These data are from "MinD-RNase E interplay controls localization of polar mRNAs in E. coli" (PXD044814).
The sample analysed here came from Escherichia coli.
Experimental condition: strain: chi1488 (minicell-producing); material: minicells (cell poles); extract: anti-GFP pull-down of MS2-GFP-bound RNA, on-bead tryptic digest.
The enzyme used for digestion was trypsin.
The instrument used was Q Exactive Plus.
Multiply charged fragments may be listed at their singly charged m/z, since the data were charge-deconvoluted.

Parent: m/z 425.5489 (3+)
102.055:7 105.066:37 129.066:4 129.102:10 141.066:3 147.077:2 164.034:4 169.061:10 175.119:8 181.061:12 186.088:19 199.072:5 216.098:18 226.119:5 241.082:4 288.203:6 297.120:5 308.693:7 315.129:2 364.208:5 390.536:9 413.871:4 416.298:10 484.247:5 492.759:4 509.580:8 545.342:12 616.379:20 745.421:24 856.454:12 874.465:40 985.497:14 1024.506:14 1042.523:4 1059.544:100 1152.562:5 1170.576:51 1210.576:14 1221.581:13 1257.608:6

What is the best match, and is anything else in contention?
* SQGQEEAEKLR | very high, 99%

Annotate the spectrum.
175.119 [y1 +R], 288.203 [y2 +L], 416.298 [y3 +K], 545.342 [y4 +E], 616.379 [y5 +A], 308.693 [y5^2], 745.421 [y6 +E], 874.465 [y7 +E], 1059.544 [y9 +GQ], 216.098 [b2 +SQ], 364.208 [y6-H2O^2], 856.454 [y7-H2O], 985.497 [y8-NH3], 492.759 [y8-H2O^2], 1042.523 [y9-NH3], 1170.576 [y10-NH3], 199.072 [b2-NH3], 186.088 [internal QG], 297.120 [internal GQE-H2O], 315.129 [internal GQE], 102.055 [Imm-E]